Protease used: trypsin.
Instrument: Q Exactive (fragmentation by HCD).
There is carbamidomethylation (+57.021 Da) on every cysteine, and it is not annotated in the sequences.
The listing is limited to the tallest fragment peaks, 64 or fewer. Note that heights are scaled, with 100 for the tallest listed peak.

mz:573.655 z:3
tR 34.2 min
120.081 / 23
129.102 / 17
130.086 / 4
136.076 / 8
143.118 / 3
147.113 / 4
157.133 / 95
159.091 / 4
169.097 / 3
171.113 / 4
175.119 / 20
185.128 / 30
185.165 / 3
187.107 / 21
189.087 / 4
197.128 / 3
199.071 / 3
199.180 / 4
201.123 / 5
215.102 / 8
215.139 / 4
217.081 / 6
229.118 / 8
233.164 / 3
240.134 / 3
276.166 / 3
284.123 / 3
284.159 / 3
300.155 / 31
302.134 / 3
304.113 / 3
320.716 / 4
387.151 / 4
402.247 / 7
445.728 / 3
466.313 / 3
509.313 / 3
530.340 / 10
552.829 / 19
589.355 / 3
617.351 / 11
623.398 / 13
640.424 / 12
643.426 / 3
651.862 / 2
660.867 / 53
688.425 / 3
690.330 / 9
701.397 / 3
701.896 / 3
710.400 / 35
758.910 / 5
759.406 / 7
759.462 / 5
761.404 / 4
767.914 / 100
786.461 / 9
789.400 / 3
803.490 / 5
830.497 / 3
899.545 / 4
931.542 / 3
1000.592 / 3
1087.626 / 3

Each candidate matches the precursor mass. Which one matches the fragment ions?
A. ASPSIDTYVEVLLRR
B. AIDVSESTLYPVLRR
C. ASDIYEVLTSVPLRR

Option B: AIDVSESTLYPVLRR. Counting the matched b and y ions gives 1 for A, 13 for B and 3 for C.

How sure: 0.99
Marked peaks: {"136.08": "imm(Y)", "157.13": "a2", "169.10": "int. VS-H2O", "175.12": "y1", "185.13": "b2", "187.11": "int. VS", "189.09": "int. ST", "197.13": "int. PV", "199.07": "int. SE-H2O", "201.12": "int. ID-CO", "215.10": "int. DV", "215.14": "int. TL", "217.08": "int. SE", "229.12": "int. ID", "284.12": "int. DVS-H2O", "300.16": "b3", "302.13": "int. DVS", "304.11": "int. SES", "320.72": "y5++", "402.25": "y6++", "466.31": "int. PVLR", "509.31": "y8++", "552.83": "y9++", "617.35": "y10++", "623.40": "y5-NH3", "640.42": "y5", "651.86": "y11-H2O++", "660.87": "y11++", "701.40": "y12-H2O++", "701.90": "y12-H2O++ iso1", "710.40": "y12++", "758.91": "y13-H2O++", "759.41": "y13-NH3++", "767.91": "y13++", "786.46": "y6-NH3", "803.49": "y6", "899.55": "y7-NH3", "1000.59": "y8-NH3", "1087.63": "y9-NH3"}